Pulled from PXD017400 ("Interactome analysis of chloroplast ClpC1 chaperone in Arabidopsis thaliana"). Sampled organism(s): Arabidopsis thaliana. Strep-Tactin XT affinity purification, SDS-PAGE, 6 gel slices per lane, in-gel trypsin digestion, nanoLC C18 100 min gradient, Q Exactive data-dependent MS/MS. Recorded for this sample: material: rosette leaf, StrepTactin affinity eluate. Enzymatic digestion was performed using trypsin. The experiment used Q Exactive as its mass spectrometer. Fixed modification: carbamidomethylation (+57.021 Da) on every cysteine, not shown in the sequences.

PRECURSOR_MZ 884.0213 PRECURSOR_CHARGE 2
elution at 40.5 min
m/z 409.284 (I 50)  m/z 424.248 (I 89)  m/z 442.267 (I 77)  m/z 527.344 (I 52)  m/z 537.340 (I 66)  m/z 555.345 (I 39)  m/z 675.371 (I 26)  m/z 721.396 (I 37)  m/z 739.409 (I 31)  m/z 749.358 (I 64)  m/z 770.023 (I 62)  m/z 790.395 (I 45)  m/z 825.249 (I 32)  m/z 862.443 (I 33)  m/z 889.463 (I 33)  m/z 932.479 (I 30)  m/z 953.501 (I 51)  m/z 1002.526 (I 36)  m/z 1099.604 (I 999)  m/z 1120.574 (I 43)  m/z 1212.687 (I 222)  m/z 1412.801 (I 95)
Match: LLQSLIPIVDQSVVDK
Posterior probability: 90%
Formula: C80H139N19O25; Theoretical neutral mass: 1766.0190 Da; Precursor mass error: +5.1 ppm; Cleavages seen: 7 of 15; Protein: Serine/threonine-protein phosphatase 2A 65 kDa regulatory subunit A alpha isoform (PP2AA1, Q38845)
Annotation: b4 (442.267) | b5-H2O (537.340) | b5 (555.345) | y6 (675.371) | y7 (790.395) | y8 (889.463) | y10 (1099.604) | y11 (1212.687) | y13 (1412.801)